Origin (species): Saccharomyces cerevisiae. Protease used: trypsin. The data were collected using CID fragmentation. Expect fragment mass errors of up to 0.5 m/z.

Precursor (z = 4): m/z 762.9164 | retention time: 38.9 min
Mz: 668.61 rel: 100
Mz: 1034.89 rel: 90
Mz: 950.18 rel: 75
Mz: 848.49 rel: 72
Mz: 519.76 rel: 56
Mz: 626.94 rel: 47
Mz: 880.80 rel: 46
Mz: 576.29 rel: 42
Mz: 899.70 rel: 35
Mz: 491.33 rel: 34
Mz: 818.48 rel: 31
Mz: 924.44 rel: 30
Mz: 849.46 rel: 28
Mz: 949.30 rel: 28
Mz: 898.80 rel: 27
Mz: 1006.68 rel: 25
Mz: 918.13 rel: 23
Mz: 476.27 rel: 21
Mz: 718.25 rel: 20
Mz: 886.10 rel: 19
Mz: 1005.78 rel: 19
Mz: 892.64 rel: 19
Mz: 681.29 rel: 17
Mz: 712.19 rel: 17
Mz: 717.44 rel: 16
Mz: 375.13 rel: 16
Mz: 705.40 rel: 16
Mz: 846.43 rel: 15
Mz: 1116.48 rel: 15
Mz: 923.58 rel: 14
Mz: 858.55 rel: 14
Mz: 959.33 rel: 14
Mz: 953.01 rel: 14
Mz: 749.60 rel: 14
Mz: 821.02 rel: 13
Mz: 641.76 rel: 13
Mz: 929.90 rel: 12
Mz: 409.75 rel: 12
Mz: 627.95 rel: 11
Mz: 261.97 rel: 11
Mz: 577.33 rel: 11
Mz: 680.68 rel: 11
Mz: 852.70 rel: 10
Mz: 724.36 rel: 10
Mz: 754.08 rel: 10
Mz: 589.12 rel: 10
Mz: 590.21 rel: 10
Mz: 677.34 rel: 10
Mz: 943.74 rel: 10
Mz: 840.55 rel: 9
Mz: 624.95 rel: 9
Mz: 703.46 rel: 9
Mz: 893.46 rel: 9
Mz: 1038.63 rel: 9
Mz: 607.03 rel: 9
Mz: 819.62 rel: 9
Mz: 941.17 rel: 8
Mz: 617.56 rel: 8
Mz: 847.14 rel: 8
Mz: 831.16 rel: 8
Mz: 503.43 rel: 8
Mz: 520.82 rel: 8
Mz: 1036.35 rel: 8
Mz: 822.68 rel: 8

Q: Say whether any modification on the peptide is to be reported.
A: Yes (an iTRAQ 8-plex tag on the N-terminus).

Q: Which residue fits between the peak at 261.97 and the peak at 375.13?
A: A difference of 113.16 is observed; it matches leucine or isoleucine (L/I), residue mass 113.08.

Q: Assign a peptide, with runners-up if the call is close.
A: [+304.2054]-IVMGLYGLTTPQTVENFYQLTISR (prob. 0.99)

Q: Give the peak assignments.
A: 261.97: y2; 375.13: y3; 476.27: y4; 491.33: b6++; 519.76: b7++; 626.94: b9++; 705.40: b4; 717.44: y6; 818.48: b5; 819.62: b5 13C; 840.55: b13++; 848.49: y14++; 880.80: y7 or b14-H2O++; 1034.89: y18++; 1038.63: b7; 1116.48: y19++

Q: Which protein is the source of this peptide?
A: Peptidyl-prolyl cis-trans isomerase D (CPR5, P35176), residues 50 to 73.

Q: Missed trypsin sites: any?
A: Count: 0.

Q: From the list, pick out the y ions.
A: y2, y3, y4, y6, y14, y18 and y19.